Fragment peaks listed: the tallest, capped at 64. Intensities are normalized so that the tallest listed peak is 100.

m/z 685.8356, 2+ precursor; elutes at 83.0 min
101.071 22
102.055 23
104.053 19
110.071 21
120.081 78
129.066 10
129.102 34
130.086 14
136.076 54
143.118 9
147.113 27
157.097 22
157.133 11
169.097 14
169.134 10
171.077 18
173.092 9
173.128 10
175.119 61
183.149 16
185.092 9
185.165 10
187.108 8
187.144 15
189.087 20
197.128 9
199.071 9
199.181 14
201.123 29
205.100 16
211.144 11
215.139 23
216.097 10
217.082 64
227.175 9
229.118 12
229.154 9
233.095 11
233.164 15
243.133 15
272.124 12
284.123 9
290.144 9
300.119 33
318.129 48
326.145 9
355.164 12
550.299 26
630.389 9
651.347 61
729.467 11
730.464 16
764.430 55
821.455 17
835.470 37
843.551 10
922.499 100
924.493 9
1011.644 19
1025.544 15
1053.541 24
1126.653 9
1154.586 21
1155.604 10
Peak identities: y1 at 175.119, y2 at 290.144, y4 at 550.299, y5 at 651.347, y6 at 764.430, y7 at 835.470, y8 at 922.499, y9 at 1053.541, y10 at 1154.586, b2 at 217.082, b3 at 318.129, b2-H2O at 199.071, b3-H2O at 300.119, a2 at 189.087, IT-CO internal at 187.144, IT-H2O internal at 197.128, LD-CO internal at 201.123, TM-CO internal at 205.100, IT internal at 215.139, LD internal at 229.118, TM internal at 233.095, immonium M at 104.053, immonium F at 120.081
Top hit: TDTMSAITFLDR [high]
Modified residues: none | Error: +1.4 ppm | Share of listed intensity explained: 57% | Bond coverage: 9 of 11 | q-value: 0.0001 | Source protein: Mu adaptin isoform b (GL50803_008917, E2RTN5) | Location: 71-82 | Precursor neutral mass: 1369.657 Da

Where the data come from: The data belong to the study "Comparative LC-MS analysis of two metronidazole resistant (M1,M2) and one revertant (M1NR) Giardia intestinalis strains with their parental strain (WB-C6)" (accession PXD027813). The sample is from Giardia lamblia ATCC 50803. Conditions of this sample: material: trophozoite cells; medium: TYI-S-33; strain: WB-C6; genotype: parental, metronidazole sensitive. The peptides result from digestion with trypsin. Acquisition: HCD on Q Exactive Plus.